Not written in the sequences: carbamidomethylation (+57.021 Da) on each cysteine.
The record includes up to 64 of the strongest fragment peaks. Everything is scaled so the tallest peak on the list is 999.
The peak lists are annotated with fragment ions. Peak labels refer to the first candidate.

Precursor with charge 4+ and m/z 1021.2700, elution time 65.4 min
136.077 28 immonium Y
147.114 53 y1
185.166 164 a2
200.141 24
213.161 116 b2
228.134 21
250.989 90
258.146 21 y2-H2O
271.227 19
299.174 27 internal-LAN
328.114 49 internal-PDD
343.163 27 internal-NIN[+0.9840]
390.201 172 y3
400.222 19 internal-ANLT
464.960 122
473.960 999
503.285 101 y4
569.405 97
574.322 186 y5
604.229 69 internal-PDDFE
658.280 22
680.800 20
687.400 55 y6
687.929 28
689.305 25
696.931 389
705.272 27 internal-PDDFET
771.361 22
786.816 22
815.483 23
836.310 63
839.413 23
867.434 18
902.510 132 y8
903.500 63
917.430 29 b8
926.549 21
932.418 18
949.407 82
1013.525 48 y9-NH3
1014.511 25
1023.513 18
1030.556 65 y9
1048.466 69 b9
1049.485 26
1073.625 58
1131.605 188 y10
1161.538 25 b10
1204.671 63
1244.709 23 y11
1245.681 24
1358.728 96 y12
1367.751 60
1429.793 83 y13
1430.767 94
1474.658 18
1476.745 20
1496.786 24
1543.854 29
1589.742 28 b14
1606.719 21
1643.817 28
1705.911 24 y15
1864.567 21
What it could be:
- IVPDDFETMLNSNIN[+0.9840]DLLMVTYLANLTQSQIALNEK - 40%
- IVPDDFETMLNSN[+0.9840]INDLLMVTYLANLTQSQIALNEK - 20%
- IVPDDFETMLN[+0.9840]SNINDLLMVTYLANLTQSQIALNEK - 20%
Protein match: Eukaryotic translation initiation factor 3 subunit F (EIF3F, O00303) | Residues: 318-353 | Species: Homo sapiens | Observed mass: 4081.051 Da

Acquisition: Source organism: Homo sapiens. Proteins were cut into peptides with trypsin. For these spectra the fragmentation method was HCD.